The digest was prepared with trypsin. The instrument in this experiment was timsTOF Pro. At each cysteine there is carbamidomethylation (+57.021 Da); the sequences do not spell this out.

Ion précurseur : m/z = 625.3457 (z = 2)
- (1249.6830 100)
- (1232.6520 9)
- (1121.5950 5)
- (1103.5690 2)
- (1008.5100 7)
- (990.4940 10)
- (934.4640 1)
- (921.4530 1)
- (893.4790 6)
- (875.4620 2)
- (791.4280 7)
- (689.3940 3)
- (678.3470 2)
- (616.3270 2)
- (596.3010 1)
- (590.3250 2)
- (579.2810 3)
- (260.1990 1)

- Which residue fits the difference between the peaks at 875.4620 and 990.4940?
  The spacing of 115.0320 matches aspartate (D), whose residue mass is 115.0269.

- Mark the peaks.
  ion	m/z
y2	260.1990
y5	590.3250
y6	689.3940
y8	893.4790
y9	1008.5100
y10	1121.5950
b8	875.4620
b9	990.4940
b10	1103.5690
p	1249.6830

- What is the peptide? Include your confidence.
  KLDGFVTNDIK - firm

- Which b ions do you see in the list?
  b8, b9 and b10.

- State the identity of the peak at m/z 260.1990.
  m/z 260.1990 is y2: the last 2 residues (IK), charge 1+.

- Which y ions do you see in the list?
  y2, y5, y6, y8, y9 and y10.

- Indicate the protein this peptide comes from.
  Glutathione peroxidase (L916_11927, W2IPH9), residues 162 to 172 (not unique: other genes encoding it, 3).